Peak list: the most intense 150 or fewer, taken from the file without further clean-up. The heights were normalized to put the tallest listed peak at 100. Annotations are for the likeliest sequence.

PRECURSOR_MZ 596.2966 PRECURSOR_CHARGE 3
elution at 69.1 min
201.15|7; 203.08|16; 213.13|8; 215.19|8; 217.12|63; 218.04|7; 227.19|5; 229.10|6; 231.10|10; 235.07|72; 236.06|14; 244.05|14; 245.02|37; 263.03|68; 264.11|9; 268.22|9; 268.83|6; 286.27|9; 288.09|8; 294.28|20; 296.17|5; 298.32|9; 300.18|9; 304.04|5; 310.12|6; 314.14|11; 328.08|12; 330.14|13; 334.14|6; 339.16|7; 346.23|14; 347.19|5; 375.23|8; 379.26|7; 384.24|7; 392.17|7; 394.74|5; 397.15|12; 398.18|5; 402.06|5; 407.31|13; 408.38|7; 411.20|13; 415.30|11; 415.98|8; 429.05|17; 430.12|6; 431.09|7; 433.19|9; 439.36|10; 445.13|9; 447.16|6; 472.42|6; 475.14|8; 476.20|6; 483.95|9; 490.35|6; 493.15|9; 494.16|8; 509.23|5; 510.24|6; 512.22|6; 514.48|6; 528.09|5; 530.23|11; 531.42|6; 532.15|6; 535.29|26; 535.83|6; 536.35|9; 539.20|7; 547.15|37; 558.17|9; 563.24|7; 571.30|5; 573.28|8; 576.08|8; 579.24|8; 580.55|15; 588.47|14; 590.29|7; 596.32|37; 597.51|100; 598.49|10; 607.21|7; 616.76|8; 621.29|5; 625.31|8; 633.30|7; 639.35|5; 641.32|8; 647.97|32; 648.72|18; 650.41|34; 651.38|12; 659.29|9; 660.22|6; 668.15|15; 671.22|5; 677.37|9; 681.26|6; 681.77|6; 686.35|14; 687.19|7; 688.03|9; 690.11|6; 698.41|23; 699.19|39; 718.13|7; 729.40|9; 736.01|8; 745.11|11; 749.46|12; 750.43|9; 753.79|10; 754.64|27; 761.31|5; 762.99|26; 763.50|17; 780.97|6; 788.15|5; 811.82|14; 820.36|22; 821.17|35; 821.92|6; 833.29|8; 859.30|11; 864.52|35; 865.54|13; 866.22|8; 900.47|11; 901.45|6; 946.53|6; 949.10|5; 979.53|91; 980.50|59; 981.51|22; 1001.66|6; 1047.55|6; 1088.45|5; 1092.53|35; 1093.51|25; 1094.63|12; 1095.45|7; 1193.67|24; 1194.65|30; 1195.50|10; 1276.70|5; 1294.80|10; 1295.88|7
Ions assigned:
| m/z | ion |
|---|---|
| 294.28 | y2 |
| 407.31 | y3 |
| 535.29 | y4 |
| 268.22 | y4^2 |
| 650.41 | y5 |
| 749.46 | y6 |
| 864.52 | y7 |
| 979.53 | y8 |
| 490.35 | y8^2 |
| 1092.53 | y9 |
| 547.15 | y9^2 |
| 1193.67 | y10 |
| 1294.80 | y11 |
| 647.97 | y11^2 |
| 698.41 | y12^2 |
| 762.99 | y13^2 |
| 263.03 | b2 |
| 392.17 | b3 |
| 493.15 | b4 |
| 821.17 | b14^2 |
| 1276.70 | y11-18 |
| 235.07 | a2 |
| 651.38 | y5+i |
| 865.54 | y7+i |
| 980.50 | y8+i |
| 1093.51 | y9+i |
| 1295.88 | y11+i |
Best candidate: FDETTTLDDVDKLFK
Match probability: 0.99
Mods: none | Precursor error: +0.4 ppm | Cleavages seen: 13 of 14 | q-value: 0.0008 | Precursor neutral mass: 1785.868 Da | Order not fixed by the main ion series: F1-D2

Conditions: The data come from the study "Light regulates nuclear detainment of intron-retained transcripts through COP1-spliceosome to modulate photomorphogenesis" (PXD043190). The sample was prepared from Arabidopsis thaliana. The study asks how light and the E3 ligase COP1 control intron retention and nuclear detainment of intron-retained transcripts through the spliceosome during Arabidopsis seedling photomorphogenesis. For this proteomics part, tagged dominant cop1-6 suppressor proteins (DCS1–DCS6) were immunoprecipitated from overexpression lines, and co-purified proteins were identified to define the DCS interactomes and their links to the spliceosome. Proteolytic enzyme: trypsin. The instrument was Orbitrap Fusion, and the fragmentation method was HCD. Fragment tolerance: 0.5 m/z.